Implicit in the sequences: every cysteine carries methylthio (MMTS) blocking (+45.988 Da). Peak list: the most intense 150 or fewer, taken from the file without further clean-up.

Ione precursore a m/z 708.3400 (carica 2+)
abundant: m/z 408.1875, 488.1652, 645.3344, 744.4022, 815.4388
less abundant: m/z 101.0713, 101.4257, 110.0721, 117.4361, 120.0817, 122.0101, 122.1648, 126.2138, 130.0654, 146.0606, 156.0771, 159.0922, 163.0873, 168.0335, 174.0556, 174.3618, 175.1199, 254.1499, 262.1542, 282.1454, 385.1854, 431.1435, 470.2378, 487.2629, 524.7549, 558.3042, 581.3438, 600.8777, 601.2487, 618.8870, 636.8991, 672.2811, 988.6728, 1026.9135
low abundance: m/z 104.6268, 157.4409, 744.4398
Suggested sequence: [Gln->pyro-Glu]-QLGCGLAVSAPGSAR
Match confidence: high, 90%
Next best: -
Modifications: cyclisation to pyroglutamate on the N-terminus | Chemical formula: C58H98N18O19S2 | Share of listed intensity explained: 51% | Cleavages seen: 9 of 14 | Protein: Scavenger receptor cysteine-rich domain-containing protein DMBT1 (Dmbt1, Q60997) | Neutral mass: 1414.665 Da | Residues the ladder does not order: Q1-G3, P11-A14
Matched peaks:
| m/z | ion |
|---|---|
| 645.3344 | y7 |
| 815.4388 | y9 |
| 488.1652 | b5 |
| 744.4022 | y8 |
| 487.2629 | y5 |
| 601.2487 | b6 |
| 431.1435 | b4 |
| 470.2378 | y5-17 |
| 672.2811 | b7 |
| 558.3042 | y6 |
| 282.1454 | b3 |
| 254.1499 | a3 |
| 175.1199 | y1 |
| 101.0713 | imm(Q) |

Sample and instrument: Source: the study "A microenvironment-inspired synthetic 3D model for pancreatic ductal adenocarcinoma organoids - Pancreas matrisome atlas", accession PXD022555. Derived from Mus musculus. ECM proteins solubilised in urea/SDS, reduced (TCEP), alkylated (MMTS), deglycosylated (PNGaseF), S-Trap trypsin digestion, C18 desalting; nano-LC C18 70 min gradient, Q Exactive HF-X data-dependent MS2, label-free quantification, repeated injections. The peptides come from proteins digested with trypsin. Recorded on Q Exactive HF-X.